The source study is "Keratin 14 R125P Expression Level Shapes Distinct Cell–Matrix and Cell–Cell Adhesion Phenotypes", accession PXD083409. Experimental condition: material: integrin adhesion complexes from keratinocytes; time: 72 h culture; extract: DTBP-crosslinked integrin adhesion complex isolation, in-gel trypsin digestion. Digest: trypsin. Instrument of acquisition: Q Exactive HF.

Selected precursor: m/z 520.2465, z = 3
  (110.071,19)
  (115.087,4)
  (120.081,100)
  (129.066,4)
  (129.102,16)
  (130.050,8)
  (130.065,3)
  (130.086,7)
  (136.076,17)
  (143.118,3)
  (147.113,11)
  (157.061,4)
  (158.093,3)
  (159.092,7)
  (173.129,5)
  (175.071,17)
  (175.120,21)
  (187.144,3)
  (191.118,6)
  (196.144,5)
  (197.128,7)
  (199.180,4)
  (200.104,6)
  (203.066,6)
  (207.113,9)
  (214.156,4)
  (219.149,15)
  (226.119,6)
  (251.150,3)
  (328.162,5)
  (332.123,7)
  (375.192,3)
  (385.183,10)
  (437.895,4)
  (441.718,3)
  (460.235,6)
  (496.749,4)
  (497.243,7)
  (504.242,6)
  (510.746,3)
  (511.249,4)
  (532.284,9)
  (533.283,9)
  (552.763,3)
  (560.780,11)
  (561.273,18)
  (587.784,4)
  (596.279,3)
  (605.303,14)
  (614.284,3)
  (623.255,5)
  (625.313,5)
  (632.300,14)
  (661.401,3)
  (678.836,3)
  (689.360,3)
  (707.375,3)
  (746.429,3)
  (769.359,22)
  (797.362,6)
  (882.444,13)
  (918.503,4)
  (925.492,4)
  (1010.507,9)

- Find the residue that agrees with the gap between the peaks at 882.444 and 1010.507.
  The distance between the peaks is 128.063, which fits the residue mass of glutamine (Q), 128.059.

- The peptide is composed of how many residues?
  A total of 13 residues.

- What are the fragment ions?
  175.120 → y1
504.242 → y4
632.300 → y5
769.359 → y6
385.183 → y6^2
882.444 → y7
1010.507 → y8
605.303 → y10^2
678.836 → y11^2
203.066 → b2
158.093 → y1-NH3
614.284 → y5-H2O
496.749 → y8-H2O^2
497.243 → y8-NH3^2
560.780 → y9-H2O^2
561.273 → y9-NH3^2
332.123 → b3-H2O
175.071 → a2
200.104 → int. AQ
251.150 → int. LH
328.162 → int. AQQ
110.071 → imm(H)
120.081 → imm(F)

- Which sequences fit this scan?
  DSFAQQLHQEAER [99%]

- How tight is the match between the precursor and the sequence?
  Calculated m/z: 520.2463; error: +0.3 ppm.

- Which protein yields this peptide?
  Protein FAM83H (FAM83H, Q6ZRV2), residues 795 to 807.